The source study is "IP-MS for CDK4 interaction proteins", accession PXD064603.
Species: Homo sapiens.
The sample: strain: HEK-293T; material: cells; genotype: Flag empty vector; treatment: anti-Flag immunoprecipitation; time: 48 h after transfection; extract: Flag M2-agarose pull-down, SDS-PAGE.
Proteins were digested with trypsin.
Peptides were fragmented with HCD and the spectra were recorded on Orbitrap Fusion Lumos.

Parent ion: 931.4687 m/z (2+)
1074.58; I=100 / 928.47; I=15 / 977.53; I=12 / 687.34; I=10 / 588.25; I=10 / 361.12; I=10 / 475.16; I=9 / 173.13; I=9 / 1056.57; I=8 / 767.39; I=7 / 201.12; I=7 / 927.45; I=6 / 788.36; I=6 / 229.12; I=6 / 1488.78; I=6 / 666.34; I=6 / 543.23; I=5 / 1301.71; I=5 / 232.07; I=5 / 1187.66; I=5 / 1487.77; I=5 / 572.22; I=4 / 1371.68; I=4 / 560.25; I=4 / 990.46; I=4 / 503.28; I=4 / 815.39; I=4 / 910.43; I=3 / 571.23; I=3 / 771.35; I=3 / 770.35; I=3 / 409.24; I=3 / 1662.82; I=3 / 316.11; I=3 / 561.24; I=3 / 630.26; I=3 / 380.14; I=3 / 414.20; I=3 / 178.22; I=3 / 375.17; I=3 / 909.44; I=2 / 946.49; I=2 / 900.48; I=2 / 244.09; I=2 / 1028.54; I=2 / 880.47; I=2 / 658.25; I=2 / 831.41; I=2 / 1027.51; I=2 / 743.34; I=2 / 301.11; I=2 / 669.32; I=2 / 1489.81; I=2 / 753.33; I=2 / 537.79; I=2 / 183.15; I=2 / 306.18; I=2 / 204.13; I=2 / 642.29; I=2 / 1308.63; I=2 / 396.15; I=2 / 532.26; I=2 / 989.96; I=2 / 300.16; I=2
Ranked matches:
* TVC(pam)GENLPPLTYDQLK: 90%
PTMs: propionamide on C3
Precursor mass error: -3.4 ppm
Bonds covered: 10 of 15
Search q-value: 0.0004
Protein match: Lanosterol 14-alpha demethylase (CYP51A1, Q16850)
Location: 349-364
Species: Homo sapiens
Order taken from the database: T1-V2, G4-E5, D13-K16
Labelled peaks: 173.13 [a2], 201.12 [b2], 232.07 [int. C(pam)G], 244.09 [int. EN], 301.11 [int. GEN], 361.12 [int. C(pam)GE], 375.17 [b3], 380.14 [int. TYD], 409.24 [int. PPLT], 414.20 [int. GENL], 475.16 [int. C(pam)GEN], 503.28 [y4], 537.79 [y9^2+], 543.23 [b5-H2O], 561.24 [b5], 658.25 [b6-NH3], 666.34 [y5], 687.34 [int. PPLTYD], 767.39 [y6], 770.35 [b7-H2O], 788.36 [b7], 831.41 [y14^2+], 880.47 [y7], 977.53 [y8], 1056.57 [y9-H2O], 1074.58 [y9], 1187.66 [y10], 1301.71 [y11], 1487.77 [y13], 1488.78 [y13 isotope]